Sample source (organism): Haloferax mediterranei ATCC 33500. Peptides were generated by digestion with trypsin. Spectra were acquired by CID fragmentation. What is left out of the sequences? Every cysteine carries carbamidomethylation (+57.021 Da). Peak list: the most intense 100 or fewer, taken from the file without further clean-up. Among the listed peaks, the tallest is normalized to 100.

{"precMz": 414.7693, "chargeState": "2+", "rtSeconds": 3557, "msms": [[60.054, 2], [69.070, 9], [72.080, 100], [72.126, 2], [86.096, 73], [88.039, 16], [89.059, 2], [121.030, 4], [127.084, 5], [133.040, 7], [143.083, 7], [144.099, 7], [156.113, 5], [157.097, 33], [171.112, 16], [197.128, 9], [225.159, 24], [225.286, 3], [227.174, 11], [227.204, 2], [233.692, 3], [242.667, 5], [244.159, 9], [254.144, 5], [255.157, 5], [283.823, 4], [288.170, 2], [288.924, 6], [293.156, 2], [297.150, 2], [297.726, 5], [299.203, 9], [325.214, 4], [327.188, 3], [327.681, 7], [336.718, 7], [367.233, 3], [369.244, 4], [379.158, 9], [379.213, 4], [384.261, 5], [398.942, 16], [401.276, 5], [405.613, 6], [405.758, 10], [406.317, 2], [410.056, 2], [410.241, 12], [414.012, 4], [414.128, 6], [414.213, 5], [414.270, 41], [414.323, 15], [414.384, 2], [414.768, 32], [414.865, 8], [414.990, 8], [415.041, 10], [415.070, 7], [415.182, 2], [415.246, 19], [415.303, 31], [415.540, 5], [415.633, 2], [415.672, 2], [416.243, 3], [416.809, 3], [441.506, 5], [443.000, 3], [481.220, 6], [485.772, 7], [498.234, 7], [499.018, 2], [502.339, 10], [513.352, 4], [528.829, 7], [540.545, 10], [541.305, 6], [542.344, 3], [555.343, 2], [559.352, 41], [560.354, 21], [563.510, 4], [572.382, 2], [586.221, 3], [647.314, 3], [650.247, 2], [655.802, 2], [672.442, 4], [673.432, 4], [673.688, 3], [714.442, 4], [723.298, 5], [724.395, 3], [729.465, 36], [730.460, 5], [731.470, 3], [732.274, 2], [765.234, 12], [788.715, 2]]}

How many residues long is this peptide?
The peptide is 8 residues long.

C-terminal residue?
R, that is, arginine.

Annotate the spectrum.
immonium V: 72.080
immonium L/I: 86.096
b2+: 157.097
internal GI: 171.112
internal IL: 227.174
y4-H2O++: 242.667
y6++: 336.718
y3-NH3+: 384.261
parent-H2O++: 405.758
b5-H2O+: 410.241
parent++: 414.768
y4+: 502.339
y5+: 559.352
y5+ isotope: 560.354
y6+: 672.442
y7+: 729.465

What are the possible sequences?
VGIGTILR 90%

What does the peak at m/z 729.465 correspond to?
The peak at m/z 729.465 belongs to y7+, i.e. the last 7 residues (GIGTILR), charge 1+.

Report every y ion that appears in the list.
y4, y5, y6 and y7.

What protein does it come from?
MFS transporter (HFX_1246, I3R3Z9), residues 197 to 204.